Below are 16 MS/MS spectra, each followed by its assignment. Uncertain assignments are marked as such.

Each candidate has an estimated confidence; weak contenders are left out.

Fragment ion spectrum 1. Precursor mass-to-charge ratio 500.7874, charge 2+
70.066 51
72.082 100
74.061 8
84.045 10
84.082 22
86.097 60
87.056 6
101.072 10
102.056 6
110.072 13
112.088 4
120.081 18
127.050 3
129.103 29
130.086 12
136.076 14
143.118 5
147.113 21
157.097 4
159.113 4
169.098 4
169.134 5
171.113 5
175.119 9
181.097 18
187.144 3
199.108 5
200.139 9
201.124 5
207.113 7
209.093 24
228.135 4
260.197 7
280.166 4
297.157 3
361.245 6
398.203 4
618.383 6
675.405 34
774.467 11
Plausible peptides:
1) EPVGGTVTIK, firm, 99%
PTMs: none; Chemical formula: C44H77N11O15; Mass error: +0.2 ppm; Observed mass: 999.560 Da; Order taken from the database: E1-P2, G5-V7
Peak annotations: 70.066 is imm. P | 72.082 is imm. V | 74.061 is imm. T | 84.045 is imm. E-H2O | 84.082 is imm. K-NH3 | 86.097 is imm. L/I | 102.056 is a1 | 129.103 is y1-H2O | 130.086 is y1-NH3 | 147.113 is y1 | 157.097 is internal-VG | 199.108 is a2 | 201.124 is internal-TV | 209.093 is b2-H2O | 260.197 is y2 | 361.245 is y3 | 618.383 is y6 | 675.405 is y7 | 774.467 is y8

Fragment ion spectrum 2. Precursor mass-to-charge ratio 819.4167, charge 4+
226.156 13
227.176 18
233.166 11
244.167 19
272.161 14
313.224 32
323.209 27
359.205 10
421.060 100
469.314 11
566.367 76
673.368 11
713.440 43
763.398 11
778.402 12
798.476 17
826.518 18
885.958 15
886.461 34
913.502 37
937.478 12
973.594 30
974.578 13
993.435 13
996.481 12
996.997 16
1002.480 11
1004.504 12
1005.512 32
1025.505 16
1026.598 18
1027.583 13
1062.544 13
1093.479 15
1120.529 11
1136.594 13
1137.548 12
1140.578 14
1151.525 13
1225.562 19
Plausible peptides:
1) VPRDC[Carbamidomethyl]GC[Carbamidomethyl]KPC[Carbamidomethyl]IC[Carbamidomethyl]TVPEVSSVFIFPPKPK, tentative, 60%
Observed mass: 3273.638 Da
Peak annotations: 226.156 is y2-H2O | 244.167 is y2 | 323.209 is internal-PPK | 469.314 is y4 | 566.367 is y5 | 713.440 is y6 | 826.518 is y7 | 973.594 is y8 | 1093.479 is b19-NH3^2 | 1151.525 is b20^2

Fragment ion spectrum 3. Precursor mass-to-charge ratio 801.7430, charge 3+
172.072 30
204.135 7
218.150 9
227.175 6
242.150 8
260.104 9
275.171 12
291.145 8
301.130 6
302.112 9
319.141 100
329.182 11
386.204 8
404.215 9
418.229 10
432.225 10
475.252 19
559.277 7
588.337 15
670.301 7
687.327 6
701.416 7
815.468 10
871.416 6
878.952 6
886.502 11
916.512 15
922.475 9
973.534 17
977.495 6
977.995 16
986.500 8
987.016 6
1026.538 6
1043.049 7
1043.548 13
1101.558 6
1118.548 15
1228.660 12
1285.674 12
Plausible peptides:
1) NGFIQSLKDDPSQSANLLAE[Carbamidomethyl]AK, tentative, 40%
2) NGFIQSLKDDPSQSANLLAEAK[Carbamidomethyl], speculative, 35%
Observed mass: 2402.207 Da
Peak annotations for the leading candidate: 172.072 is b2 | 218.150 is y2 | 227.175 is internal-LL | 242.150 is internal-IQ | 291.145 is a3 | 301.130 is b3-H2O | 302.112 is b3-NH3 | 319.141 is b3 | 329.182 is internal-IQS | 386.204 is y3-H2O | 404.215 is y3 | 432.225 is b4 | 475.252 is y4 | 588.337 is y5 | 701.416 is y6 | 815.468 is y7 | 878.952 is y16^2 | 886.502 is y8 | 922.475 is y17^2 | 973.534 is y9 | 977.495 is y18-H2O^2 | 977.995 is y18-NH3^2 | 986.500 is y18^2 | 1043.049 is y19^2 | 1043.548 is y19^2+i | 1118.548 is b10 | 1285.674 is y12

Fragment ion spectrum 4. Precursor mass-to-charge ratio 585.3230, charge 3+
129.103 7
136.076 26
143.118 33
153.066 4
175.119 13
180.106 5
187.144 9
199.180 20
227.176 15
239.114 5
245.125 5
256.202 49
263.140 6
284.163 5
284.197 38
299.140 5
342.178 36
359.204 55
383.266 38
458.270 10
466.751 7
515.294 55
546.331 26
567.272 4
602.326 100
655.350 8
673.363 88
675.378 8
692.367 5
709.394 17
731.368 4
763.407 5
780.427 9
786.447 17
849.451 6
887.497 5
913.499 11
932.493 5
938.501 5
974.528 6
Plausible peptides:
1) LLIKYASQSFSGVPSR isolated at M+1, tentative, 60%
2) LLIKYASQ[Deamidated]SFSGVPSR, speculative, 30%
Observed mass: 1752.947 Da (M+1 peak)
Peak annotations for the leading candidate: 136.076 is imm. Y | 175.119 is y1 | 180.106 is y3^2 | 199.180 is a2 | 227.176 is b2 | 245.125 is y2-NH3 | 284.163 is internal-VPS | 342.178 is y3-NH3 | 359.204 is y3 | 458.270 is y4 | 515.294 is y5 | 602.326 is y6

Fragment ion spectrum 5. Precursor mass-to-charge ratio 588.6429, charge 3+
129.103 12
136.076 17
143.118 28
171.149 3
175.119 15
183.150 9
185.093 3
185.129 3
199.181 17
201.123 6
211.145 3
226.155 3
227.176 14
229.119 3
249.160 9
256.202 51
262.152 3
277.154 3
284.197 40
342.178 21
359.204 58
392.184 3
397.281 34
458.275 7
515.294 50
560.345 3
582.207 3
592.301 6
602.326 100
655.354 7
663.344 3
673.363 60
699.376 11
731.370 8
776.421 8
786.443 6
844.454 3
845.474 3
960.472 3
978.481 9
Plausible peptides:
1) [Carbamidomethyl]-LLIYDASSLESGVPSR, fair, 70%
Observed mass: 1762.907 Da
Peak annotations: 136.076 is imm. Y | 143.118 is a1 | 175.119 is y1 | 185.093 is internal-PS | 199.181 is internal-LI-CO | 201.123 is internal-SL | 227.176 is internal-LI | 249.160 is internal-IY-CO | 256.202 is a2 | 262.152 is y2 | 277.154 is internal-IY | 284.197 is b2 | 342.178 is y3-NH3 | 359.204 is y3 | 392.184 is internal-IYD | 397.281 is b3 | 458.275 is y4 | 515.294 is y5 | 560.345 is b4 | 602.326 is y6 | 731.370 is y7 | 844.454 is y8

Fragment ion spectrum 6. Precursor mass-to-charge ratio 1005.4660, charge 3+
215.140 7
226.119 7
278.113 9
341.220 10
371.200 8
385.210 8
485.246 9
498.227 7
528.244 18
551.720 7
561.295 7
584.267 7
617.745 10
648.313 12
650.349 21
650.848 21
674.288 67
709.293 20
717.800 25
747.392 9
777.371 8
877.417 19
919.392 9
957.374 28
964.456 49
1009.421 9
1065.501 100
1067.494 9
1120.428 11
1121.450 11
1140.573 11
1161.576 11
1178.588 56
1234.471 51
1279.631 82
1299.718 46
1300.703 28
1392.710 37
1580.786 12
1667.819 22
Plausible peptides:
1) TPQNSAD[Dehydrated]C[Carbamidomethyl]TYNLSSTLTLTSTQYNSHK, fair, 65%
2) TPQNSADC[Carbamidomethyl]T[Dehydrated]YNLSSTLTLTSTQYNSHK, speculative, 15%
Observed mass: 3013.376 Da
Peak annotations for the leading candidate: 215.140 is internal-TL | 226.119 is internal-PQ | 278.113 is internal-YN | 371.200 is y3 | 485.246 is y4 | 528.244 is b5 | 648.313 is y5 | 747.392 is y13^2 | 877.417 is y7 | 957.374 is b9 | 964.456 is y8 | 1065.501 is y9 | 1120.428 is b10 | 1161.576 is y10-NH3 | 1178.588 is y10 | 1234.471 is b11 | 1279.631 is y11 | 1392.710 is y12 | 1580.786 is y14 | 1667.819 is y15

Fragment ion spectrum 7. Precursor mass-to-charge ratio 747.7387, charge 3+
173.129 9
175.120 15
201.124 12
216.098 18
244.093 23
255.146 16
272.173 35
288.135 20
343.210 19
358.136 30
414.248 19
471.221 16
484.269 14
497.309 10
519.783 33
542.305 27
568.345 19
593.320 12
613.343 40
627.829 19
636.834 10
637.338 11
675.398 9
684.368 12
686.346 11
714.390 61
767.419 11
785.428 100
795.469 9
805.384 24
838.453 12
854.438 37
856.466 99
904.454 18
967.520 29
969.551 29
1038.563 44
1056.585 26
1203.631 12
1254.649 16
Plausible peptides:
1) [Carbamidomethyl]-DANIKSPALAFSLAATAQAAPR, fair, 65%
2) D[Carbamidomethyl]ANIKSPALAFSLAATAQAAPR, speculative, 5%
Observed mass: 2240.194 Da
Peak annotations for the leading candidate: 173.129 is internal-SL-CO | 175.120 is y1 | 201.124 is internal-SL | 216.098 is a2 | 244.093 is b2 | 255.146 is y2-NH3 | 272.173 is y2 | 343.210 is y3 | 358.136 is b3 | 414.248 is y4 | 471.221 is b4 | 484.269 is b9^2 | 519.783 is b10^2 | 542.305 is y5 | 593.320 is b11^2 | 613.343 is y6 | 627.829 is b12-H2O^2 | 636.834 is b12^2 | 637.338 is b12^2+i | 684.368 is b13-H2O^2 | 686.346 is b6 | 714.390 is y7 | 767.419 is y8-H2O | 785.428 is y8 | 838.453 is y9-H2O | 854.438 is b8 | 856.466 is y9 | 967.520 is b9 | 969.551 is y10 | 1038.563 is b10 | 1056.585 is y11 | 1254.649 is b12-H2O

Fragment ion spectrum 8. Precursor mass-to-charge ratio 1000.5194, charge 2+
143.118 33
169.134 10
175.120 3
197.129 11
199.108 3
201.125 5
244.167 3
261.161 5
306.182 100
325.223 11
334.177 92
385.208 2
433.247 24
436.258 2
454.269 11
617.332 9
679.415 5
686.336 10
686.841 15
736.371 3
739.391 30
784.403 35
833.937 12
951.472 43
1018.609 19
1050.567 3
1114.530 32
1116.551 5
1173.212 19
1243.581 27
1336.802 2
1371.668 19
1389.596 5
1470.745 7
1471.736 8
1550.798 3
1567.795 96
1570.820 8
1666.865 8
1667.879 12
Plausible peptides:
1) [Carbamidomethyl]-LYVPVKEYPDFNFVGR, fair, 65%
Observed mass: 1999.024 Da
Peak annotations: 143.118 is a1 | 169.134 is internal-VP-CO | 175.120 is y1 | 197.129 is internal-VP | 306.182 is a2 | 325.223 is internal-PVK | 334.177 is b2 | 433.247 is b3 | 454.269 is internal-PVKE | 617.332 is internal-PVKEY | 686.336 is y11^2 | 686.841 is y11^2+i | 739.391 is y6 | 784.403 is y13^2 | 833.937 is y14^2 | 951.472 is y8 | 1114.530 is y9 | 1243.581 is y10 | 1371.668 is y11 | 1470.745 is y12 | 1471.736 is y12+i | 1567.795 is y13 | 1666.865 is y14 | 1667.879 is y14+i

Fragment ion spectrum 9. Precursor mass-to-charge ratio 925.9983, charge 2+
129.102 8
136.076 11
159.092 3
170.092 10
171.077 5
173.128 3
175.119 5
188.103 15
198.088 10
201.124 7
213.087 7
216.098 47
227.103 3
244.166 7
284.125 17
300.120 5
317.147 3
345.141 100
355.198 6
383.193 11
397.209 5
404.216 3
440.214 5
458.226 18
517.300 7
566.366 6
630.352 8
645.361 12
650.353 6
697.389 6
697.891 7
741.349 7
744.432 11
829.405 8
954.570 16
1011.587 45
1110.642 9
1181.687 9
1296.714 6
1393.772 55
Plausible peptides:
1) [Carbamidomethyl]-SAELPDAVGPIVQLQEK, fair, 70%
Observed mass: 1849.982 Da
Peak annotations: 129.102 is y1-H2O | 188.103 is a2 | 198.088 is b2-H2O | 213.087 is internal-PD | 216.098 is b2 | 284.125 is internal-PDA | 317.147 is a3 | 345.141 is b3 | 383.193 is internal-PDAV | 397.209 is internal-LPDA | 404.216 is y3 | 440.214 is b4-H2O | 458.226 is b4 | 517.300 is y4 | 645.361 is y5 | 697.389 is y13^2 | 697.891 is y13^2+i | 741.349 is b7 | 744.432 is y6 | 954.570 is y8 | 1011.587 is y9 | 1110.642 is y10 | 1181.687 is y11 | 1296.714 is y12 | 1393.772 is y13

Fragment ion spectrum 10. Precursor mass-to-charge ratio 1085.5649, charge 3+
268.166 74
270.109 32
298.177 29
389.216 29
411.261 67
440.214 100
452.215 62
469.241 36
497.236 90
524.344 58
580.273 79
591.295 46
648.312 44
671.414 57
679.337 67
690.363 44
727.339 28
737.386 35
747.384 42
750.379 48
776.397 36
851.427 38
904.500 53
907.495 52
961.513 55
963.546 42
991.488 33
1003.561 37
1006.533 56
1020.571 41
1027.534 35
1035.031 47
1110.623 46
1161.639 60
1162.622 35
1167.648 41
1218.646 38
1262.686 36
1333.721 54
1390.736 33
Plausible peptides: unassigned
Observed mass: 3253.673 Da

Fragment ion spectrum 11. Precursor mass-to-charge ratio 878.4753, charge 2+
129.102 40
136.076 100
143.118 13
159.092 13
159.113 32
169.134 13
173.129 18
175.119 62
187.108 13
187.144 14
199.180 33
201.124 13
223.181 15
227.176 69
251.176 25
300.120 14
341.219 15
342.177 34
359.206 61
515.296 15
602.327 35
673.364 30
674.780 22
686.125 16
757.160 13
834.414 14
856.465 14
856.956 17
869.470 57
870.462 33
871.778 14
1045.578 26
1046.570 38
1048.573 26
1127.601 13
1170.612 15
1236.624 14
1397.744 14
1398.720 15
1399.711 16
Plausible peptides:
1) LLIY[Phospho]KASTLASGVPSR, good, 90%
PTMs: phosphorylation on Y4; Chemical formula: C76H131N20O25P; Mass error: +1.6 ppm; Observed mass: 1754.936 Da; Order taken from the database: I3-K5, A6-L9, G12-V13, P14-S15
Peak annotations: 136.076 is imm. Y | 175.119 is y1 | 199.180 is a2 | 227.176 is b2 | 342.177 is y3-NH3 | 359.206 is y3 | 515.296 is y5 | 602.327 is y6 | 673.364 is y7 | 870.462 is y9-NH3 | 1045.578 is y11 | 1397.744 is b13

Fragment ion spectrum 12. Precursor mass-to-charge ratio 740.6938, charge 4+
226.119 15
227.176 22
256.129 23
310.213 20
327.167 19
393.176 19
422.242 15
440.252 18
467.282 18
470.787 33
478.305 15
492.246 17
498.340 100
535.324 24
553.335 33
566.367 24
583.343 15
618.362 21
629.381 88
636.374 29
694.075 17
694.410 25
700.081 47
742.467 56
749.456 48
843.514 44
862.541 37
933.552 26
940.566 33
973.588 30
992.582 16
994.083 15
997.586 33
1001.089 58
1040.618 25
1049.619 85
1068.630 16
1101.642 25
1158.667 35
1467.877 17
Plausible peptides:
1) IITGPAPVLPPAALR[Dimethyl]TPTPAGPTIMPLIR, speculative, 35%
Observed mass: 2958.746 Da
Peak annotations: 226.119 is internal-GPA | 227.176 is b2 | 256.129 is internal-TGP | 310.213 is b3-H2O | 327.167 is internal-TGPA | 470.787 is y8^2 | 478.305 is internal-PAPVL | 498.340 is y4 | 535.324 is b6-H2O | 553.335 is b6 | 583.343 is y11^2 | 629.381 is y5 | 700.081 is y20^3 | 742.467 is y6 | 749.456 is b8 | 843.514 is y7 | 862.541 is b9 | 940.566 is y8 | 973.588 is b20-NH3^2 | 992.582 is y19-NH3^2 | 997.586 is y9 | 1001.089 is y19^2 | 1040.618 is y20-H2O^2 | 1049.619 is y20^2 | 1068.630 is y10

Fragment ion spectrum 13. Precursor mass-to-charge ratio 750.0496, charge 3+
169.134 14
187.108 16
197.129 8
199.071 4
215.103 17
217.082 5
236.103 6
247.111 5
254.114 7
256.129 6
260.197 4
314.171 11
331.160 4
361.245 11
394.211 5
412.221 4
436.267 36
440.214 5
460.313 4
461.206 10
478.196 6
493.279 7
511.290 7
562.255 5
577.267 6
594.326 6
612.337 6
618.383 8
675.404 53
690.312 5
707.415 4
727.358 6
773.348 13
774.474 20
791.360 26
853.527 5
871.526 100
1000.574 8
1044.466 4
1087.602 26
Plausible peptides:
1) DVVM[Oxidation]TQTP[Oxidation]ASVSEPVGGTVTIK, fair, 70%
Observed mass: 2247.127 Da
Peak annotations: 169.134 is internal-PV-CO | 187.108 is a2 | 197.129 is internal-PV | 199.071 is internal-SE-H2O | 215.103 is b2 | 217.082 is internal-SE | 247.111 is internal-VM[Oxidation] | 260.197 is y2 | 314.171 is b3 | 331.160 is internal-TQT | 361.245 is y3 | 412.221 is internal-PVGGT | 436.267 is y9^2 | 460.313 is y4 | 461.206 is b4 | 478.196 is internal-M[Oxidation]TQT | 511.290 is internal-PVGGTV | 562.255 is b5 | 618.383 is y6 | 675.404 is y7 | 690.312 is b6 | 727.358 is b7-CH4SO | 773.348 is b7-H2O | 774.474 is y8 | 791.360 is b7 | 871.526 is y9 | 1000.574 is y10 | 1044.466 is b10-H2O | 1087.602 is y11

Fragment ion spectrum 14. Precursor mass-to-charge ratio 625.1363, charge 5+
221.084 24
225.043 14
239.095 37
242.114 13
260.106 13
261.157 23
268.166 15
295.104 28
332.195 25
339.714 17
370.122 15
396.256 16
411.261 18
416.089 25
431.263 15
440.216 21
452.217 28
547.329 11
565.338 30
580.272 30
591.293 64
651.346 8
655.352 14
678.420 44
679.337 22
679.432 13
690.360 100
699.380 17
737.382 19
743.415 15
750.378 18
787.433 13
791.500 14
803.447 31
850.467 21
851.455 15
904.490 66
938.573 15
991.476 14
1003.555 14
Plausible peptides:
1) [Carbamidomethyl]-DPVAPTVLIFPPAADQVATGTVTIVC[Carbamidomethyl]VANK, speculative, 20%
2) D[Carbamidomethyl]PVAPTVLIFPPAADQVATGTVTIVC[Carbamidomethyl]VANK, speculative, 10%
Observed mass: 3120.645 Da
Peak annotations for the leading candidate: 242.114 is a2 | 260.106 is internal-VC[Carbamidomethyl] | 261.157 is y2 | 268.166 is internal-PVA | 332.195 is y3 | 411.261 is internal-PTVL | 431.263 is y4 | 440.216 is b4 | 452.217 is internal-PPAAD | 565.338 is internal-PVAPTV | 580.272 is internal-PPAADQ | 591.293 is y5 | 690.360 is y6 | 737.382 is b7 | 803.447 is y7 | 850.467 is b8 | 904.490 is y8 | 1003.555 is y9

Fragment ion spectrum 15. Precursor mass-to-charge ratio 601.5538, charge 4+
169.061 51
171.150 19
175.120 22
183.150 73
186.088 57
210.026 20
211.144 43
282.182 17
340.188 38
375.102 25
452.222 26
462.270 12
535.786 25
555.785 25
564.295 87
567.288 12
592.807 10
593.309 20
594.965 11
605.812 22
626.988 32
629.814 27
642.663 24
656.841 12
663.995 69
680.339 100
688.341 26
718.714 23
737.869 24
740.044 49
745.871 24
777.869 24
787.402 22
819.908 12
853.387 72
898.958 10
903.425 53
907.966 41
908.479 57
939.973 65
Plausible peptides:
1) GQPLEP[Oxidation]KVYTM[Oxidation]GPPREELSSR, speculative, 20%
2) GQP[Oxidation]LEP[Oxidation]KVYTMGPPREELSSR, speculative, 5%
Observed mass: 2402.186 Da
Peak annotations for the leading candidate: 169.061 is b2-NH3 | 175.120 is y1 | 186.088 is b2 | 340.188 is internal-PLE | 462.270 is y4 | 535.786 is y9^2 | 555.785 is y10-NH3^2 | 564.295 is y10^2 | 626.988 is y16^3 | 629.814 is b11-H2O^2 | 688.341 is y12^2 | 740.044 is y19^3 | 939.973 is y16^2

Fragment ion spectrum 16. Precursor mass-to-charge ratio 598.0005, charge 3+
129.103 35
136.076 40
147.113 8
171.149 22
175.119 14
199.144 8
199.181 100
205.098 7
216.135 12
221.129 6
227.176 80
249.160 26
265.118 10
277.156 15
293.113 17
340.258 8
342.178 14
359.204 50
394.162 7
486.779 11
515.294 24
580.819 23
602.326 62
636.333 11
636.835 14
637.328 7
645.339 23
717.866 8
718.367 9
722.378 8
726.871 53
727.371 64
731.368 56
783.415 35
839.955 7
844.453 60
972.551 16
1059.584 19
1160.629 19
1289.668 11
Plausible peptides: not identified
Observed mass: 1790.980 Da

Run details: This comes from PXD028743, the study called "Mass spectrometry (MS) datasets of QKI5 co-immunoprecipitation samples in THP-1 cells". The sample originates from Homo sapiens. Conditions of this sample: strain: THP-1; material: nuclear lysate; treatment: anti-QKI5 immunoprecipitation. Digestion protease: trypsin. How were the spectra acquired? On Q Exactive, using HCD.